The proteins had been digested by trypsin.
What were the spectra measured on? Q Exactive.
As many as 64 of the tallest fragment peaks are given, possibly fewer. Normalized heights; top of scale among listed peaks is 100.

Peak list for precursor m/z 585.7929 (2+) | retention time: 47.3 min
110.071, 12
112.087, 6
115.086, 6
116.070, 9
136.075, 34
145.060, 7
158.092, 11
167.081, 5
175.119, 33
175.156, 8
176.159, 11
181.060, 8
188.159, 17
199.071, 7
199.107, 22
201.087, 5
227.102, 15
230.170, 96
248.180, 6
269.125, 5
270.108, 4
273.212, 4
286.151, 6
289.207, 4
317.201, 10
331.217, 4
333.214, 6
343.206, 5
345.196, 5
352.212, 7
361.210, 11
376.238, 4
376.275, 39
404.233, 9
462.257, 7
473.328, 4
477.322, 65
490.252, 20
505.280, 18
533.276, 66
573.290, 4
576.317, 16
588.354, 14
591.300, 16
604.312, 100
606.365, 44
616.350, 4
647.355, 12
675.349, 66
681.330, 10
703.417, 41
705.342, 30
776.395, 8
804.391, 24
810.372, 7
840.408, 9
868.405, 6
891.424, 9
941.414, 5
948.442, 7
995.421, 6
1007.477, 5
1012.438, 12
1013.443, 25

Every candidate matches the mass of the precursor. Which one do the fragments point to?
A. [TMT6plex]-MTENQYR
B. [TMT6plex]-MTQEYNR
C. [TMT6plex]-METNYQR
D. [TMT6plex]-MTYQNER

It's C: [TMT6plex]-METNYQR.

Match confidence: 0.99
Identified fragments:
  112.087 imm. R-17
  136.075 imm. Y
  158.092 y1-17
  175.119 y1
  230.170 whole tag
  286.151 y2-17
  333.214 a1
  361.210 b1
  462.257 a2
  490.252 b2
  573.290 b3-18
  591.300 b3
  681.330 y5
  705.342 b4
  810.372 y6
  840.408 a5
  868.405 b5